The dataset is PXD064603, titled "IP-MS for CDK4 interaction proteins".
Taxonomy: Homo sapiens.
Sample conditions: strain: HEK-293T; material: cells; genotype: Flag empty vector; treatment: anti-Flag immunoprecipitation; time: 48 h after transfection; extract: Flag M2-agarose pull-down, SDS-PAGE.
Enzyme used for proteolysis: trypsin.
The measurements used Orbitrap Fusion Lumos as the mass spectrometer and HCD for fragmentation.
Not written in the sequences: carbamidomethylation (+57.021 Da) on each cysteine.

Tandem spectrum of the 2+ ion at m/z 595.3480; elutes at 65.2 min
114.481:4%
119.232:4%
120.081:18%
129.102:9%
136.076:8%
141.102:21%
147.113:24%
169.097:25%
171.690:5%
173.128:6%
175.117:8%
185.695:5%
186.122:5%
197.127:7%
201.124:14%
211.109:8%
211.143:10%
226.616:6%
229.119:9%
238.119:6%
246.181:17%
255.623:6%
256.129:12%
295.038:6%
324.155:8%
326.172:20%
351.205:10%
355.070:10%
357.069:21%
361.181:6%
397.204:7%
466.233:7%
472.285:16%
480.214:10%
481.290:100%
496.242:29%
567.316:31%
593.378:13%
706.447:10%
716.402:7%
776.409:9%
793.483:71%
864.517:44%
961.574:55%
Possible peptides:
1) (+27.99)-SLPASLSFLVK, fair
2) S(+27.99)LPASLSFLVK, speculative
Too few site-determining ions to place the modification firmly.
Taxon: Homo sapiens
Neutral mass: 1188.681 Da
Fragment ions (best match): y1 147.113 | y2 246.181 | y6 706.447 | y7 793.483 | y8 864.517 | y9 961.574 | y9^2 481.290 | b2 229.119 | b3 326.172 | b4 397.204 | y1-H2O 129.102 | y9-H2O^2 472.285 | b2-H2O 211.109 | b5-H2O 466.233 | a2 201.124 | internal-PA-CO 141.102 | internal-PA 169.097 | internal-LP 211.143 | internal-PAS-H2O 238.119 | internal-PAS 256.129 | imm(F) 120.081